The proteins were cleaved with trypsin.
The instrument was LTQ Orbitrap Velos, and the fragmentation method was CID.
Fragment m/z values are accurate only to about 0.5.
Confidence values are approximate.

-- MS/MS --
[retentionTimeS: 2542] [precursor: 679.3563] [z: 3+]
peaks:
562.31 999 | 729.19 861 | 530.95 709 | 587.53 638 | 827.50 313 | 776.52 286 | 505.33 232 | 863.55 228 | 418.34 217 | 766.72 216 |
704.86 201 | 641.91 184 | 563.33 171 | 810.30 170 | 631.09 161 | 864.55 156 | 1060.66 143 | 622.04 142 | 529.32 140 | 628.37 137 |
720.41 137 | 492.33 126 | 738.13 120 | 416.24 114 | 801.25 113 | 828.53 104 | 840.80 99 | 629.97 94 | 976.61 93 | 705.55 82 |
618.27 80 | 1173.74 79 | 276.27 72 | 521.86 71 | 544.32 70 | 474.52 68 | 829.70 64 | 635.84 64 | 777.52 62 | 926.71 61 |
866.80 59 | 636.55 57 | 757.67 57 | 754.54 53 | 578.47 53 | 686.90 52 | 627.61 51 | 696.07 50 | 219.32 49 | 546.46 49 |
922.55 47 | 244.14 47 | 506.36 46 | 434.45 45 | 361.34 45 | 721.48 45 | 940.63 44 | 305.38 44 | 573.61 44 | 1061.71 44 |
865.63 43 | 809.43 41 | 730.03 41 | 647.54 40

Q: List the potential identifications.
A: {"(ac)-AAGDGDVK(itraq8)LSTLGSGGER": "firm"}

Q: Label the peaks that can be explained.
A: 361.34 y(3)+, 418.34 y(4)+, 505.33 y(5)+, 562.31 y(6)+, 776.52 y(8)+, 863.55 y(9)+, 976.61 y(10)+, 704.86 y(11)++, 754.54 y(12)++, 840.80 y(14)++, 926.71 y(16)++, 641.91 y(17)+++, 529.32 b(6)+, 628.37 b(7)+, 1060.66 b(8)+, 530.95 b(8)++, 1173.74 b(9)+, 587.53 b(9)++, 631.09 b(10)++, 738.13 b(12)++, 766.72 b(13)++, 810.30 b(14)++, 544.32 y(6)-H2O+, 696.07 y(11)-H2O++, 578.47 b(9)-H2O++, 622.04 b(10)-H2O++, 729.19 b(12)-H2O++, 801.25 b(14)-H2O++, 922.55 b(17)-H2O++, 506.36 y(5)+ 13C, 563.33 y(6)+ 13C, 777.52 y(8)+ 13C, 864.55 y(9)+ 13C, 1061.71 b(8)+ 13C

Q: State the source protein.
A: Membrane-associated progesterone receptor component 2 (Pgrmc2, Q5XIU9, Rattus norvegicus), residues 2 to 19.

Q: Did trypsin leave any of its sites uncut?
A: 1: after K8.

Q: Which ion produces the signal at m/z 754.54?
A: The peak at m/z 754.54 belongs to y(12)++, i.e. the last 12 residues (VKLSTLGSGGER), charge 2+.